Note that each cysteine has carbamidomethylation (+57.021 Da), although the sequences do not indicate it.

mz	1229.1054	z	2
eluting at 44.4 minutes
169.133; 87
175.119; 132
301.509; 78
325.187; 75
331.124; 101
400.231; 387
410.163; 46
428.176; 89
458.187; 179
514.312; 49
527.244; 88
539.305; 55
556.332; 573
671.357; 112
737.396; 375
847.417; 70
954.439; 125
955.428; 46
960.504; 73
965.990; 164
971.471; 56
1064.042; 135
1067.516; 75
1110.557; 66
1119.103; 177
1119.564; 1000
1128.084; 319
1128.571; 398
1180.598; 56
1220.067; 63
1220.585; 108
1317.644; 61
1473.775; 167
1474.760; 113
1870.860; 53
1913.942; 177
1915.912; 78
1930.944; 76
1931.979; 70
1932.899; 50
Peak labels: y1 +R at 175.119; y3 +PQ at 400.231; y4 +R at 556.332; y5 +D at 671.357; y9 at 971.471; y13 at 1473.775; y13 2+ at 737.396; y18 at 1930.944; y18 2+ at 965.990; y20 2+ +PV at 1064.042; y21 2+ +Q at 1128.084; b3 +SDQ at 331.124; b4 +P at 428.176; b5 +V at 527.244; y4-NH3 at 539.305; y9-NH3 at 954.439; y10-NH3 at 1067.516; y11-NH3 at 1180.598; y18-NH3 at 1913.942; y21-NH3 2+ at 1119.564; b4-H2O at 410.163; p-NH3 2+ at 1220.585; int QPV at 325.187; int PTSGD at 458.187
Peptide call: SDQPVPTSGDIYLIGGGEDRPQR, probability 0.90
Bond coverage: 10 of 22; Precursor neutral mass: 2456.196 Da; Order not shown by the fragments: S1-D2, P6-D10, I11-I14, G15-E18, P21-Q22

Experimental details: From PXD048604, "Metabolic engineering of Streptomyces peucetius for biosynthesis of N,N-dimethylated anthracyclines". The sample was obtained from Streptomyces peucetius subsp. caesius. Enzyme used for proteolysis: trypsin. Acquisition: HCD on Q Exactive HF.